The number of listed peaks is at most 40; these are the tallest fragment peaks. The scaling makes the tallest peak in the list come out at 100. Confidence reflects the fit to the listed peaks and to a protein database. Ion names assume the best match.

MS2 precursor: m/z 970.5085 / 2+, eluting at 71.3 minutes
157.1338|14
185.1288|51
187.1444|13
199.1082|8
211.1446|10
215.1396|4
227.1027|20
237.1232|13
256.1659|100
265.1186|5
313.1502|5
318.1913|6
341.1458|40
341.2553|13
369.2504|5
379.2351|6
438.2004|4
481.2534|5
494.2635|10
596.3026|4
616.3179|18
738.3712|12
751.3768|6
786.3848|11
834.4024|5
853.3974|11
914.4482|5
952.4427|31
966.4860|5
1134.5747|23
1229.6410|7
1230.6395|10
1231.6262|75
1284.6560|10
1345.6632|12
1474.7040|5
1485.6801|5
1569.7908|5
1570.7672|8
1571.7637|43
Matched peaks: y(2) 318.1913, y(3) 481.2534, y(5) 738.3712, y(6) 853.3974, y(7) 966.4860, y(9) 1134.5747, y(10) 1231.6262, y(10)²⁺ 616.3179, y(11) 1345.6632, y(12) 1474.7040, y(13) 1571.7637, y(13)²⁺ 786.3848, b(2) 185.1288, b(3) 256.1659, b(4) 369.2504, a(2) 157.1338, a(4) 341.2553, internal PE-CO 199.1082, internal LP 211.1446, internal PE 227.1027, internal PEN 341.1458, internal PPAI 379.2351, internal PENP 438.2004, internal PPAID 494.2635
ID: LAALPENPPAIDWAYYK[Label:13C(6)15N(2)]
Reliability: 99%
Formula: C87[13C]6H134N18[15N]2O25 | Calculated monoisotopic mass: 1938.9971 Da | Error: +2.8 ppm | Share of listed intensity explained: 79% | Species: Homo sapiens | Precursor neutral mass: 1939.002 Da | Order not fixed by the main ion series: L1-A2, P9-A10, W13-A14, Y16-K17

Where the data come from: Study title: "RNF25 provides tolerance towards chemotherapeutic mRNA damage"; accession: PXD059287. The origin of the sample is Homo sapiens. Sample details: strain: HAP1; material: cells; dose: 5 µM; time: 4 hours; extract: diGly (ubiquitin remnant) peptide enrichment. Proteins were proteolysed with trypsin. Spectra were acquired by HCD fragmentation; the instrument was Q Exactive Plus.